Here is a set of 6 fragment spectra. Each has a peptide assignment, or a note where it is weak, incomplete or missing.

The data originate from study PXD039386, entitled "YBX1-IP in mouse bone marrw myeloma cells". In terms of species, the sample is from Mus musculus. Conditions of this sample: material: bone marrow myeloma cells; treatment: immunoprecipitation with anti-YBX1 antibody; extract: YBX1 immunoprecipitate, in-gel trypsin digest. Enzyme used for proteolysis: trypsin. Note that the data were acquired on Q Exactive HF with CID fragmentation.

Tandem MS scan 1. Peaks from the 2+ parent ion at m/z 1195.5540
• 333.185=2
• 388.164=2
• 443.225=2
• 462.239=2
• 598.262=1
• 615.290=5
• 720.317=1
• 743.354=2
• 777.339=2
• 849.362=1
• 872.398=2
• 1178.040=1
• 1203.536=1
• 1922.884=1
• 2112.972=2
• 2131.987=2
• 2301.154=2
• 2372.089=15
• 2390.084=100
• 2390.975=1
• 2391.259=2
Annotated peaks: 333.185 (y3), 462.239 (y4), 720.317 (y6), 849.362 (y7), 388.164 (b3), 615.290 (b5), 743.354 (b6), 872.398 (b7), 2112.972 (y17-H2O), 598.262 (b5-NH3), 2390.084 (prec)
Peptide call: MQQNIQELE[Carbamidomethyl]EQLEEEESAR 20%; alternatively MQQNIQELEE[Carbamidomethyl]QLEEEESAR 20%

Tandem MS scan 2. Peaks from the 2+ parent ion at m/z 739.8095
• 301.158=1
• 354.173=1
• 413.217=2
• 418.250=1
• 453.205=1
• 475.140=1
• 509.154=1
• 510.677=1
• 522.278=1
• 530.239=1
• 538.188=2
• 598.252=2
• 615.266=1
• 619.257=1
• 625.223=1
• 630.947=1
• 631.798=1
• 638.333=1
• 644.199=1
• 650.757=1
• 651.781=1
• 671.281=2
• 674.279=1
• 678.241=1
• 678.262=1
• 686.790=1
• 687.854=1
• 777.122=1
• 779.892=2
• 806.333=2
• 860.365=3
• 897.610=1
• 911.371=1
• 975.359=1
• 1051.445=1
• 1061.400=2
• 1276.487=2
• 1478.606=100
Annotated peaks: -
Peptide call: no reliable match

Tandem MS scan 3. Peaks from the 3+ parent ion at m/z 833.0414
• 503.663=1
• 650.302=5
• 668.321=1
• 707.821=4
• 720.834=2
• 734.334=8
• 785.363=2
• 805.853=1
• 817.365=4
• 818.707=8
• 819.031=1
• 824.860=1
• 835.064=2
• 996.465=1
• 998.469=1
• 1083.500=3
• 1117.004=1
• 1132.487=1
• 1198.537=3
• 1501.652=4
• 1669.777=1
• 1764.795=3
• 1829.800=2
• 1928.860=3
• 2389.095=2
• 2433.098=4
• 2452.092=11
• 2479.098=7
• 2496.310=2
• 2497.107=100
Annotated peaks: 734.334 (y7), 996.465 (y9), 1829.800 (y16), 1928.860 (y17), 668.321 (b6), 1501.652 (b13), 1132.487 (b20²⁺), 650.302 (b6-H2O), 2497.107 (prec)
Peptide call: HQGVM[Oxidation]VGMGQK[Carbamidomethyl]DC[Carbamidomethyl]YVGDEAQSK 20%; alternatively HQGVM[Oxidation]VGM[Carbamidomethyl]GQKDC[Carbamidomethyl]YVGDEAQSK 10%; alternatively HQGVM[Oxidation]VGMGQKD[Carbamidomethyl]C[Carbamidomethyl]YVGDEAQSK 10%

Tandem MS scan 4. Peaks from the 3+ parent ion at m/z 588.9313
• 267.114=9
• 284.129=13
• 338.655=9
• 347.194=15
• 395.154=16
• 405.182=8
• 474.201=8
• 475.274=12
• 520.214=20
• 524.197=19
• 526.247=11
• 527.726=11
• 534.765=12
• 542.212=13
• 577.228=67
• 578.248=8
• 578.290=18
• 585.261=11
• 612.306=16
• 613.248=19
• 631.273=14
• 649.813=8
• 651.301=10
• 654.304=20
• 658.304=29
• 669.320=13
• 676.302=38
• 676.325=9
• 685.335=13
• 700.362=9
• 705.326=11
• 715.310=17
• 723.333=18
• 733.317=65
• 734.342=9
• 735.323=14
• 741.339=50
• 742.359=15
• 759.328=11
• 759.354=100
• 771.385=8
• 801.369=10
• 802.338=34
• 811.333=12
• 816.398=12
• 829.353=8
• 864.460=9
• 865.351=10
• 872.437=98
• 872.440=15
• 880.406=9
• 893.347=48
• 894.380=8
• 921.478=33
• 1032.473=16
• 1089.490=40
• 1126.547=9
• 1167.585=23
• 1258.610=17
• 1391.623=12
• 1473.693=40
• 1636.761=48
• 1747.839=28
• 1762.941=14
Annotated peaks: 347.194 (y3), 759.354 (y7), 872.437 (y8), 1032.473 (y9), 1089.490 (y10), 405.182 (b3), 520.214 (b4), 577.228 (b5), 676.302 (b6), 338.655 (b6²⁺), 733.317 (b7), 893.347 (b8), 612.306 (y6-H2O), 741.339 (y7-H2O), 669.320 (b7-CH4SO), 715.310 (b7-H2O), 829.353 (b8-CH4SO), 705.326 (a7)
Peptide call: KM[Oxidation]EDGVGC[Carbamidomethyl]LET[Dehydrated]AEEAK 45%; alternatively KM[Oxidation]EDGVGC[Carbamidomethyl]LETAE[Dehydrated]EAK 30%; alternatively KM[Oxidation]EDGVGC[Carbamidomethyl]LE[Dehydrated]TAEEAK 10%
Source protein: Myosin-9 (Myh9, Q8VDD5)

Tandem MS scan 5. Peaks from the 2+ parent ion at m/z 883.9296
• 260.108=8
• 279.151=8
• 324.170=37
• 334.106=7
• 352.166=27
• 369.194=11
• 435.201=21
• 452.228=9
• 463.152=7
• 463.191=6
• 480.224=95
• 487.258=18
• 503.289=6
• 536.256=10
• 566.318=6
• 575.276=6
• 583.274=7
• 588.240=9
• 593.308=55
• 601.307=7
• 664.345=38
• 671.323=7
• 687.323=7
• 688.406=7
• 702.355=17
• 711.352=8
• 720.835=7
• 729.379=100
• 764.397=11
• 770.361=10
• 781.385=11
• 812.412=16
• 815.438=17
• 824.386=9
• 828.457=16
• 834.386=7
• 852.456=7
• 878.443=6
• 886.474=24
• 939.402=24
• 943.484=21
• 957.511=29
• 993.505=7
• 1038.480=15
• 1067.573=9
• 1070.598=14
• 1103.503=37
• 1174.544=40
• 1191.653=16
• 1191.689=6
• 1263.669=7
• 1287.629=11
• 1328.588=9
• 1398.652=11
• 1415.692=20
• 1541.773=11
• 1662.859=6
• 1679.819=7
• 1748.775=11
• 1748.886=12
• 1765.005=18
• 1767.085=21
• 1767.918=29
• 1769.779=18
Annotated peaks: 503.289 (y4), 729.379 (y6), 828.457 (y7), 943.484 (y8), 1103.503 (y9), 1174.544 (y10), 1287.629 (y11), 1415.692 (y12), 352.166 (b2), 480.224 (b3), 593.308 (b4), 664.345 (b5), 824.386 (b6), 939.402 (b7), 1038.480 (b8), 1398.652 (y12-NH3), 463.191 (b3-NH3), 324.170 (a2), 452.228 (a3), 583.274 (internal PELQD)
Peptide call: [Carbamidomethyl]-FFQLAC[Carbamidomethyl]DVPELQDK 75%

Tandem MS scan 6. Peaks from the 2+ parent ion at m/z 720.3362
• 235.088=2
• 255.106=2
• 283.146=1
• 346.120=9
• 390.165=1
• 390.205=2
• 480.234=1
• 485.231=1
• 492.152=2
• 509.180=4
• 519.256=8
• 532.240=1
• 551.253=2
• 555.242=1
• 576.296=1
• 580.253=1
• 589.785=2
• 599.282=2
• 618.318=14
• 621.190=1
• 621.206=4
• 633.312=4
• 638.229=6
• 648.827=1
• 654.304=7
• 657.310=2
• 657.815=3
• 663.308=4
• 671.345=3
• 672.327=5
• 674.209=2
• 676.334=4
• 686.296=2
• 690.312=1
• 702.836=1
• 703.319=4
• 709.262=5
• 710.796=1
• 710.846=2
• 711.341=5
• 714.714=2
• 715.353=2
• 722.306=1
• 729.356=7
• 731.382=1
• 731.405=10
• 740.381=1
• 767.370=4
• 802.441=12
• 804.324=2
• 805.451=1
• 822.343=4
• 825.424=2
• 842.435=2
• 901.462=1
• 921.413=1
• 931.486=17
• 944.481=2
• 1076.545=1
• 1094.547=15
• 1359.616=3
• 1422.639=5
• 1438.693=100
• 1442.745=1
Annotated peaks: 390.205 (y3), 519.256 (y4), 618.318 (y5), 731.405 (y6), 802.441 (y7), 931.486 (y8), 1094.547 (y9), 346.120 (b2), 509.180 (b3), 638.229 (b4), 709.262 (b5), 822.343 (b6), 921.413 (b7), 1076.545 (y9-H2O), 492.152 (b3-NH3), 621.190 (b4-NH3), 804.324 (b6-H2O)
Peptide call: [Carbamidomethyl]-C[Carbamidomethyl]QYEALVETNR 70%